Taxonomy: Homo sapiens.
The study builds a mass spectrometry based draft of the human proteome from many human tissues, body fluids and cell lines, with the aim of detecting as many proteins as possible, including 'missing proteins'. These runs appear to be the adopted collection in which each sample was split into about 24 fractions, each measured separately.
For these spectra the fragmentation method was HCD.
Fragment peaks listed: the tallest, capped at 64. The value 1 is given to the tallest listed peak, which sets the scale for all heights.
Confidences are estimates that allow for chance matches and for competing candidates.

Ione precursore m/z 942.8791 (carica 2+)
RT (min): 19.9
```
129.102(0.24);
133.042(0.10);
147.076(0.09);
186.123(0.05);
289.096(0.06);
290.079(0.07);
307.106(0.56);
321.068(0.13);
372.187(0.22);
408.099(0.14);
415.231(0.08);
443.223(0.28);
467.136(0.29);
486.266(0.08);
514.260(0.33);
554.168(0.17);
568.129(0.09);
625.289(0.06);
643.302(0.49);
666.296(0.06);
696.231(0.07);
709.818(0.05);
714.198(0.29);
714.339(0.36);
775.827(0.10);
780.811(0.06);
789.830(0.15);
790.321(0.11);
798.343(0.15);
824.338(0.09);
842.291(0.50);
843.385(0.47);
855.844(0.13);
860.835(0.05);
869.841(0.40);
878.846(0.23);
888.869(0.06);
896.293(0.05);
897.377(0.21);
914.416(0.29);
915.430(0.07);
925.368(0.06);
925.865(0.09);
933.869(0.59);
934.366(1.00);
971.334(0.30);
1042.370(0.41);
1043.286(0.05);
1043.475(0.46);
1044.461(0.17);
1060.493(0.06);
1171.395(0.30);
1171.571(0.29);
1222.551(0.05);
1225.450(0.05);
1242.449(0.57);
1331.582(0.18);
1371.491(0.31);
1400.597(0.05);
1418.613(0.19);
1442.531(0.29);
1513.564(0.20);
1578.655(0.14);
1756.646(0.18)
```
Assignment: KGGEAAEAEAEKC(+57.02)SC(+57.02)C(+57.02)Q
Estimated probability: 99%
Modifications: carbamidomethylation on C13, carbamidomethylation on C15 and carbamidomethylation on C16 | Chemical formula: C71H117N23O31S3 | Error: -0.6 ppm | Source protein: Metallothionein-3 (MT3, P25713) | Residues: 52-68 | Organism: Homo sapiens | Precursor neutral mass: 1883.744 Da | Residues whose order the peaks leave open: G3-E4
Assignments: imm. C(cam) 133.042 | y1 147.076 | b2 186.123 | y2-H2O 289.096 | y2-NH3 290.079 | y2 307.106 | int(C(+57.02)C(+57.02)) 321.068 | b4 372.187 | int(C(+57.02)SC(+57.02)) 408.099 | a5 415.231 | b5 443.223 | y3 467.136 | a6 486.266 | b6 514.260 | y4 554.168 | int(C(+57.02)SC(+57.02)C(+57.02)) 568.129 | b7-H2O 625.289 | b7 643.302 | b13 2+ 666.296 | b14 2+ 709.818 | y5 714.198 | b8 714.339 | b15 2+ 789.830 | y6 842.291 | b9 843.385 | b16-H2O 2+ 860.835 | b16 2+ 869.841 | b10 914.416 | precursor-H2O 2+ 933.869 | precursor-NH3 2+ 934.366 | y7 971.334 | y8 1042.370 | y10 1242.449 | b13 1331.582 | y11 1371.491 | b14-H2O 1400.597 | b14 1418.613 | y12 1442.531 | y13 1513.564 | b15 1578.655 | y16 1756.646